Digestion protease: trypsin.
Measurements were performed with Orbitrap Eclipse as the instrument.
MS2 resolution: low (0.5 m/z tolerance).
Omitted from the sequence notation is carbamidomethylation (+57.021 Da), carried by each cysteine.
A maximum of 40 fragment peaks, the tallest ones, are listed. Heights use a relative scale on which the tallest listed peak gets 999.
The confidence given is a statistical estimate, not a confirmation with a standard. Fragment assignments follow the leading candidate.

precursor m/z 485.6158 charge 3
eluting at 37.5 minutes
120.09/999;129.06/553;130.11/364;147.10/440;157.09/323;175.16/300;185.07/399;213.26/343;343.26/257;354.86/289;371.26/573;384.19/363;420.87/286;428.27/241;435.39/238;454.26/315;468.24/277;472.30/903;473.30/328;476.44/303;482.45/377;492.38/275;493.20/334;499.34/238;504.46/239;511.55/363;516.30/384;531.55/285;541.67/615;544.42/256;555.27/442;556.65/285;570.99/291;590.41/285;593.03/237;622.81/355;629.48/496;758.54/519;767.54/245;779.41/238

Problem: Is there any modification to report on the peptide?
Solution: Nope.

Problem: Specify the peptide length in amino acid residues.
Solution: 12 amino acid residues.

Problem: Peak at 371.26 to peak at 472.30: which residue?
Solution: The observed gap, 101.04, agrees with the residue mass of threonine (T), 101.05.

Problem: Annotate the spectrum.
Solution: 129.06 -> a1 or y1-H2O | 147.10 -> y1 | 343.26 -> a3 | 371.26 -> b3 | 454.26 -> b4-H2O | 472.30 -> b4 | 473.30 -> b4 iso1 | 492.38 -> y8^2+ | 499.34 -> y4-NH3 | 516.30 -> y4 | 629.48 -> y5 | 758.54 -> y6

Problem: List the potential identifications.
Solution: RTLTPQELQQLK - secure, 99%